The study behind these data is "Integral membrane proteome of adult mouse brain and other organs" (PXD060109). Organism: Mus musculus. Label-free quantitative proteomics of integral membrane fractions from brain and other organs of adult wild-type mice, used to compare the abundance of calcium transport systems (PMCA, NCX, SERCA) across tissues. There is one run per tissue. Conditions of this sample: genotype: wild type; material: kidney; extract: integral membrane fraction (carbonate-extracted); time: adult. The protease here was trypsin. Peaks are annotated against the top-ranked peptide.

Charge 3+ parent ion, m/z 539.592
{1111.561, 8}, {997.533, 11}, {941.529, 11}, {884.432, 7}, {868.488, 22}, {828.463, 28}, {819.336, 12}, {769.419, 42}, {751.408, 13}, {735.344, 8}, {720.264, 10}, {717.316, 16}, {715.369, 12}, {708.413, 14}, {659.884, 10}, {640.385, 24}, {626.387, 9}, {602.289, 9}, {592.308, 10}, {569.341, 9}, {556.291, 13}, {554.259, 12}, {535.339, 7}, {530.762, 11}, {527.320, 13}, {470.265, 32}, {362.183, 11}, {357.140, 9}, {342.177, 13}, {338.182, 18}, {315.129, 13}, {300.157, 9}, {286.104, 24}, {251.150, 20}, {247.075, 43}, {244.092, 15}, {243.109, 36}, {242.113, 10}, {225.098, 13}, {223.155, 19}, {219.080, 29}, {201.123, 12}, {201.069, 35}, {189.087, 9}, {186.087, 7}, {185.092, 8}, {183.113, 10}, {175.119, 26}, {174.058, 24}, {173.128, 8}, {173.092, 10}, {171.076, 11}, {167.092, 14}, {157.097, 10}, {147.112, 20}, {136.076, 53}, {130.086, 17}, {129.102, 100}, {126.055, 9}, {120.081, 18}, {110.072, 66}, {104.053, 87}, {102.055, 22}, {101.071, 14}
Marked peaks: {"243.11": "y2 +HS", "342.18": "y3 +V", "569.34": "y5 +VK", "769.42": "y7 +EA", "868.49": "y8 +V", "997.53": "y9 +E", "556.29": "y10^2+ +N", "247.08": "b2 +MD", "225.10": "y2-H2O", "751.41": "y7-H2O", "219.08": "a2", "300.16": "internal VEA", "315.13": "internal ANE", "102.06": "Imm-E", "104.05": "Imm-M", "110.07": "Imm-H"}
Peptide call: MDSTANEVEAVKVHS (very high, 99%)
Modifications: none; Molecular formula: C66H109N19O26S; Monoisotopic mass: 1615.7512 Da; Explained intensity: 35%; Protein match: Protein disulfide-isomerase (P4hb, P09103); Location: 427-441; Order not fixed by the main ion series: M1-D2, S3-A5, E9-A10, V11-K12, H14-S15